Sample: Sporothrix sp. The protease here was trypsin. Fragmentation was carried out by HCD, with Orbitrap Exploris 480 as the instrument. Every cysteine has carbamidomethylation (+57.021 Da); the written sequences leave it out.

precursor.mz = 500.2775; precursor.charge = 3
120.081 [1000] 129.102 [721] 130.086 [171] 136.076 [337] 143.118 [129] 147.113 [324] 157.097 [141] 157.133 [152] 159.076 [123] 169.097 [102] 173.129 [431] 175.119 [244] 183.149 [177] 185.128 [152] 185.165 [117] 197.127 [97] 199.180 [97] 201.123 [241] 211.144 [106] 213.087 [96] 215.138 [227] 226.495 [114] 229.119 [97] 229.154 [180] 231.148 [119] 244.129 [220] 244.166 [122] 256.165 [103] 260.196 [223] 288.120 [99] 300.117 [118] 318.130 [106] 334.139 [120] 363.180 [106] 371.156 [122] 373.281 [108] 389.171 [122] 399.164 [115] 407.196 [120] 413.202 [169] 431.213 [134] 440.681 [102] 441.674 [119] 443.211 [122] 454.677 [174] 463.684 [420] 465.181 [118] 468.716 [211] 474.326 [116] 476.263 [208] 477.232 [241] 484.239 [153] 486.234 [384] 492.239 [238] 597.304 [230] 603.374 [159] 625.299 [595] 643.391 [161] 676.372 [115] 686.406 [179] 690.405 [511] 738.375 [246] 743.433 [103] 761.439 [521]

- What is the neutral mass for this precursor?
  1497.811 Da, i.e. (m/z − 1.00728) × 3.

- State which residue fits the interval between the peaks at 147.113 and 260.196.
  The step is 113.083; leucine or isoleucine (L/I) has residue mass 113.084 and matches it.

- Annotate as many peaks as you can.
  120.081 (F immonium), 129.102 (y1-H2O), 130.086 (y1-NH3), 136.076 (Y immonium), 147.113 (y1), 229.154 (y4-NH3++), 260.196 (y2), 288.120 (int ASE), 300.117 (int SET-H2O), 318.130 (int SET), 334.139 (int DAF), 373.281 (y3), 389.171 (int ASET), 407.196 (b3), 431.213 (int SETL), 474.326 (y4), 597.304 (a5), 603.374 (y5), 625.299 (b5), 690.405 (y6), 738.375 (b6), 743.433 (y7-H2O), 761.439 (y7)

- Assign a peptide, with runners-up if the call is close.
  KYDAFIASETLIK
Match probability: 0.99
Other possibilities: none in contention

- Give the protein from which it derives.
  Ribosomal protein (RPL10A, A0ABP0AR91, Sporothrix eucalyptigena), residues 106 to 118 (not unique: other genes encoding it, 1).

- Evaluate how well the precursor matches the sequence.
  The error is +1.8 ppm, given a calculated m/z of 500.2766.

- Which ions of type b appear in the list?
  b3, b5 and b6.